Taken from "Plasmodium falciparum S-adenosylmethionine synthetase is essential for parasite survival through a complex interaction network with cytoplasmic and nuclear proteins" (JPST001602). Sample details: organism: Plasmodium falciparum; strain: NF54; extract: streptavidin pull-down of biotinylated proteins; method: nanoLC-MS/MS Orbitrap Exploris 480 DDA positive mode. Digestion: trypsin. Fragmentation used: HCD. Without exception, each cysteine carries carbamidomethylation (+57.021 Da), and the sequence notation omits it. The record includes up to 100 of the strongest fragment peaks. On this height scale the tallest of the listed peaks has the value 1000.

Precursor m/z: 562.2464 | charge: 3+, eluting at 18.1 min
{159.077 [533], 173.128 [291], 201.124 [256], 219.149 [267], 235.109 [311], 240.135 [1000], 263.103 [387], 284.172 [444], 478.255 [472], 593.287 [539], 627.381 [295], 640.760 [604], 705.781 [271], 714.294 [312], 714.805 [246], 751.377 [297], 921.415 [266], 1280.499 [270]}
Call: GTVFDEDDNVDGHHK
ID confidence: very high, 99%
Mods: none; Chemical formula: C70H101N21O28; Monoisotopic mass: 1683.7125 Da; Matched intensity: 84%; Cleavages seen: 7 of 14; Observed mass: 1683.717 Da; Residues the ladder does not order: G1-T2, D5-D7, D8-V10, G12-H13, H14-K15
Annotation:
mz,ion
159.08,b2
173.13,int TV-CO
201.12,int TV
235.11,int FD-CO
240.14,b3-H2O
263.10,int FD
284.17,y2
478.26,y4
593.29,y5
640.76,y11(2+)
705.78,y12-NH3(2+)
714.29,y12(2+)
921.42,y8
1280.50,y11